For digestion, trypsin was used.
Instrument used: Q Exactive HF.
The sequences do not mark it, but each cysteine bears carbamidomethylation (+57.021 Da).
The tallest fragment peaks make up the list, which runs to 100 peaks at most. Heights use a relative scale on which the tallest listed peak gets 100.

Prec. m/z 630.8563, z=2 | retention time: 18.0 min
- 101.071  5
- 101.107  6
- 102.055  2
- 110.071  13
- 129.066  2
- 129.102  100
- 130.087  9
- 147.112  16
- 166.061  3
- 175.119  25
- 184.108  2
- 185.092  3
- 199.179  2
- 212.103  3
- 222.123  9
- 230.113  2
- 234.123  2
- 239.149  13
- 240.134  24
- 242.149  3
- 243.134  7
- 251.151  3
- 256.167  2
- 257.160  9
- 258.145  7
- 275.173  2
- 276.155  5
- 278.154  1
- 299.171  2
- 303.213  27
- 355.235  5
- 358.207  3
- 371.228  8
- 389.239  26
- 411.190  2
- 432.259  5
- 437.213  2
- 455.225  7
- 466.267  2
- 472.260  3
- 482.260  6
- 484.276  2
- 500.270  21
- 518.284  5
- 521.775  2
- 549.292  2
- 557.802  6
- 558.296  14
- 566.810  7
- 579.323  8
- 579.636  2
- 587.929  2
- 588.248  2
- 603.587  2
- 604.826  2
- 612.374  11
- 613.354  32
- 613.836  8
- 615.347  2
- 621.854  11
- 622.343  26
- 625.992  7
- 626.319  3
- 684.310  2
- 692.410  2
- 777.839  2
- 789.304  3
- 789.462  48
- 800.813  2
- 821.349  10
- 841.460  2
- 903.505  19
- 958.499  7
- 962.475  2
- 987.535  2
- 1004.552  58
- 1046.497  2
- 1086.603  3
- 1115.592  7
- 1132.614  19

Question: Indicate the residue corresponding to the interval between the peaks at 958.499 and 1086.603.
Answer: Peak-to-peak difference 128.104; matches lysine (K), residue mass 128.095.

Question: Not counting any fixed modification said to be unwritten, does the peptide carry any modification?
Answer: No, there is none to report.

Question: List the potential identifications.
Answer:
- KQTNPLFEKR: confident, 99%

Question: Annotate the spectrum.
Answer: y(1) +R at 175.119 | y(2) +K at 303.213 | y(3) +E at 432.259 | y(4) +F at 579.323 | y(5) +L at 692.410 | y(6) +P at 789.462 | y(7) +N at 903.505 | y(8) +T at 1004.552 | y(9) +Q at 1132.614 | y(9)++ at 566.810 | b(2) +KQ at 257.160 | b(3) +T at 358.207 | b(8) at 958.499 | b(9) +K at 1086.603 | y(8)-NH3 at 987.535 | y(9)-NH3 at 1115.592 | y(9)-H2O++ at 557.802 | y(9)-NH3++ at 558.296 | b(2)-H2O at 239.149 | b(2)-NH3 at 240.134 | b(4)-NH3 at 455.225 | b(5)-H2O++ at 276.155 | a(1) at 101.107 | p-H2O++ at 621.854 | p-NH3++ at 622.343 | NP-CO internal at 184.108 | NP internal at 212.103 | QT internal at 230.113 | EK internal at 258.145 | PLFEK internal at 615.347 | Q immonium at 101.071 | E immonium at 102.055